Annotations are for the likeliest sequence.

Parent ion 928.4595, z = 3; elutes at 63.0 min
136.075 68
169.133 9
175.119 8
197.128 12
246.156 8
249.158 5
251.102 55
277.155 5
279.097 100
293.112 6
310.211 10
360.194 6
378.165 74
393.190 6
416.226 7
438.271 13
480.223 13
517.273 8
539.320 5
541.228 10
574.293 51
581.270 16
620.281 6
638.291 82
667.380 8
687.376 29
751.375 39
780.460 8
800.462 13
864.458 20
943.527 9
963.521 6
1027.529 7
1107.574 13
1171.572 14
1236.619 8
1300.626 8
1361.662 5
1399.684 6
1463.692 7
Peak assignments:
175.12: y1+ +R
246.16: y2+ +A
393.19: y3+ +M(+15.99)
480.22: y4+ +S
581.27: y5+ +T
751.38: y7+ +LG
864.46: y8+ +L
1027.53: y9+ +Y
1171.57: y11+ +GS
1300.63: y12+ +E
1463.69: y13+ +Y
279.10: b2+ +DY
378.17: b3+ +V
541.23: b4+ +Y
416.23: y4-CH4SO+
517.27: y5-CH4SO+
574.29: y6-CH4SO+
687.38: y7-CH4SO+
800.46: y8-CH4SO+
963.52: y9-CH4SO+
1107.57: y11-CH4SO+
1236.62: y12-CH4SO+
1399.68: y13-CH4SO+
251.10: a2+
169.13: internal PV-CO
197.13: internal PV
249.16: internal LY-CO
277.16: internal LY
293.11: internal YE
310.21: internal PVL
360.19: internal VYP
438.27: internal PVLQ
539.32: internal PVLQT
136.08: imm(Y)
Potential peptides:
1. DYVYPVLQTGALYEGSYLLGTSM(+15.99)AR | 99%
Chemical formula: C126H191N29O40S
Theoretical neutral mass: 2782.3524 Da
Mass error: +1.5 ppm
Intensity explained: 85%
Bonds covered: 14 of 24
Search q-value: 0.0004
Neutral mass: 2782.357 Da

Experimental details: Proteins were subjected to digestion with trypsin. Note that the data were acquired on Q Exactive with HCD fragmentation.